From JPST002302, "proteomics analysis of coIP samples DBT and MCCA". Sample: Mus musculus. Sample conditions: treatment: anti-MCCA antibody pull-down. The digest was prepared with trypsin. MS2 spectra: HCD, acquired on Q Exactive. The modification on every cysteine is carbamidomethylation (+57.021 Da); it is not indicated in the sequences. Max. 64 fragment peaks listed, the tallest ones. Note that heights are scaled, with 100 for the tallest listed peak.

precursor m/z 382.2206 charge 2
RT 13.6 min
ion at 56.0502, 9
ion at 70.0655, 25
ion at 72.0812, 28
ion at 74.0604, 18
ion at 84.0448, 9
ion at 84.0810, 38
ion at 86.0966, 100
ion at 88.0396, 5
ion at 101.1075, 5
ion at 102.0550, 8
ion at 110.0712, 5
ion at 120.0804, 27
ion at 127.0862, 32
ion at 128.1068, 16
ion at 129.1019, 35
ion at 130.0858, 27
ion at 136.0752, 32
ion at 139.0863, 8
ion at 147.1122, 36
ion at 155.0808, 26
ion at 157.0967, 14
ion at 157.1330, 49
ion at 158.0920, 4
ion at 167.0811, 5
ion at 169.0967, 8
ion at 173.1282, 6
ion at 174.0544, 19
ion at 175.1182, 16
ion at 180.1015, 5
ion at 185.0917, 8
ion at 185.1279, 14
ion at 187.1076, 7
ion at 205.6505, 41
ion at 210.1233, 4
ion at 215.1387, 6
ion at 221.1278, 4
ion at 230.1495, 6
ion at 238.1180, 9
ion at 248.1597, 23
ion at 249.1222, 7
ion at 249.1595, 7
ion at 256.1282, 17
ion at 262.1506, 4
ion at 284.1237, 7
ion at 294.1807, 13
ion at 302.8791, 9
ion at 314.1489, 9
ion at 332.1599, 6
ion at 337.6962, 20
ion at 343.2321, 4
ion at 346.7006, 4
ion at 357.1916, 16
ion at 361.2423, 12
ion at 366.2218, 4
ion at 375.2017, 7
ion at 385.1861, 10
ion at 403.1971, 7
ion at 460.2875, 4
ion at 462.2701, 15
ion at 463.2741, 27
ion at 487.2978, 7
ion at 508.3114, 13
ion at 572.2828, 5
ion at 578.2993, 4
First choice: (+26.02)-AGTFLTK
Probability correct: 0.85
Calculated monoisotopic mass: 762.4276 Da
Precursor mass error: -1.2 ppm
Bond coverage: 5 of 6
From protein: Laminin subunit alpha-2 (Lama2, Q60675)
Protein positions: 328-334
Protein's organism: Mus musculus
Measured neutral mass: 762.427 Da
Order not fixed by the main ion series: A1-G2
Peak identities:
* 70.07 = a1
* 74.06 = immonium T
* 84.08 = immonium K-NH3
* 86.10 = immonium L/I
* 101.11 = immonium K
* 120.08 = immonium F
* 127.09 = a2
* 129.10 = y1-H2O
* 130.09 = y1-NH3
* 147.11 = y1
* 155.08 = b2
* 230.15 = y2-H2O
* 238.12 = b3-H2O
* 248.16 = y2
* 256.13 = b3
* 343.23 = y3-H2O
* 361.24 = y3
* 375.20 = a4
* 385.19 = b4-H2O
* 403.20 = b4
* 508.31 = y4